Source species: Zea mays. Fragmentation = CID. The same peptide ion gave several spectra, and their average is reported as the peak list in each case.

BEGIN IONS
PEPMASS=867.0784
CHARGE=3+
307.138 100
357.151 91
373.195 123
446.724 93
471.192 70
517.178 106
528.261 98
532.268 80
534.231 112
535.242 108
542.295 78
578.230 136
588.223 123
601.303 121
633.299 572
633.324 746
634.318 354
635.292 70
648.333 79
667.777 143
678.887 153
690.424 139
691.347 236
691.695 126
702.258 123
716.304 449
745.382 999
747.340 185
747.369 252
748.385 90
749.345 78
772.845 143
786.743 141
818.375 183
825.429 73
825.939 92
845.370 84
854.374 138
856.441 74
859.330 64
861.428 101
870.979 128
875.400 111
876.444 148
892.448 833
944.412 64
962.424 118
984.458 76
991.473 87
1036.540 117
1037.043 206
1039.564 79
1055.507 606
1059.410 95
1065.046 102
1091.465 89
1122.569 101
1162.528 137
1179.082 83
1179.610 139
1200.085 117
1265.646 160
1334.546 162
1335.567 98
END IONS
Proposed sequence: YLPC[Carbamidomethyl]VNAGSEQDPIYFPIEVC[Carbamidomethyl]K
Confidence in the match: 99%
Calculated monoisotopic mass: 2598.2134 Da; Backbone bonds with an ion: 14 of 21; Stretches of unproven order: Y1-C4, Q11-D12, P13-I14, E19-V20, C21-K22
Assignments:
307.138 → y2
357.151 → internal PC[Carbamidomethyl]V
373.195 → y6(2+)
446.724 → y7(2+)
471.192 → internal PC[Carbamidomethyl]VN
528.261 → y8(2+)
534.231 → b4
535.242 → y4
633.299 → b5
633.324 → y10(2+)
648.333 → y5
745.382 → y6
747.340 → b6
818.375 → b7
875.400 → b8
892.448 → y7
944.412 → b9-H2O
962.424 → b9
1055.507 → y8
1091.465 → b10
1265.646 → y10
1334.546 → b12
1335.567 → b12 iso1